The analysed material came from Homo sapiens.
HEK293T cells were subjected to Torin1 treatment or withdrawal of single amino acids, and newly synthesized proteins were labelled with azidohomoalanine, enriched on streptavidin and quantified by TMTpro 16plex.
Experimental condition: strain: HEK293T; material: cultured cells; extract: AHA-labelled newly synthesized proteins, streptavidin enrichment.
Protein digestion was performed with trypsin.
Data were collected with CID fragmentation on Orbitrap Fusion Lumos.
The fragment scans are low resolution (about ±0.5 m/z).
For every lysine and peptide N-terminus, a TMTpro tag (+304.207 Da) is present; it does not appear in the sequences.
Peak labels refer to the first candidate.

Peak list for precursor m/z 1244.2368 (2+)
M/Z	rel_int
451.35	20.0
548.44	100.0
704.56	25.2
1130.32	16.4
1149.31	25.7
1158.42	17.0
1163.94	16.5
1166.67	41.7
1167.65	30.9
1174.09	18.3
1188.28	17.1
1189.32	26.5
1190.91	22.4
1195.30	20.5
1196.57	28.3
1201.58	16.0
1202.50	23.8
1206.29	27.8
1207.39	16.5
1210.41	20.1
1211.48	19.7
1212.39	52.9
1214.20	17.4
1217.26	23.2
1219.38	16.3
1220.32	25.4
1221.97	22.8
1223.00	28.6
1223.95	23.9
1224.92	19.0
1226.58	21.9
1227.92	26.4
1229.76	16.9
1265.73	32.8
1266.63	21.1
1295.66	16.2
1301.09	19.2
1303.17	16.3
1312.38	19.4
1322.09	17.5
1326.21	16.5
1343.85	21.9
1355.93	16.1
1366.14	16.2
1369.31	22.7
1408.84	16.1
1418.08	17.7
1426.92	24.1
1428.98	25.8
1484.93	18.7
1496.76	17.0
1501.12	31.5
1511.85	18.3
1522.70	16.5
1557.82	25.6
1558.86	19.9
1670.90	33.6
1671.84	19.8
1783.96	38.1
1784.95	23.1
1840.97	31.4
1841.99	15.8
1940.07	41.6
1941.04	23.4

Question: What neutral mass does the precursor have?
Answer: 2486.459 Da, i.e. (m/z − 1.00728) × 2.

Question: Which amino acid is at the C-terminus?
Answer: Lysine, symbol K.

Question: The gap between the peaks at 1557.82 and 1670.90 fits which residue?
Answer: The gap equals 113.08 and corresponds to leucine or isoleucine (L/I), which has a residue mass of 113.08.

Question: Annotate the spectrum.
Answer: 451.35 is y1 +K; 548.44 is y2 +P; 704.56 is y4 +GV; 1484.93 is y10; 1166.67 is b7; 1265.73 is b8 +V; 1557.82 is b10 +YE; 1670.90 is b11 +L; 1783.96 is b12 +L; 1840.97 is b13 +G; 1940.07 is b14 +V; 1167.65 is b7 13C; 1266.63 is b8 13C; 1558.86 is b10 13C; 1671.84 is b11 13C; 1784.95 is b12 13C; 1841.99 is b13 13C; 1941.04 is b14 13C

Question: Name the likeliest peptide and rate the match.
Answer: ILEETLYVYELLGVPK, 99%

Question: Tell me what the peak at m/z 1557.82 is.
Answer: The signal at m/z 1557.82 corresponds to b10, namely the first 10 residues (ILEETLYVYE), charge 1+.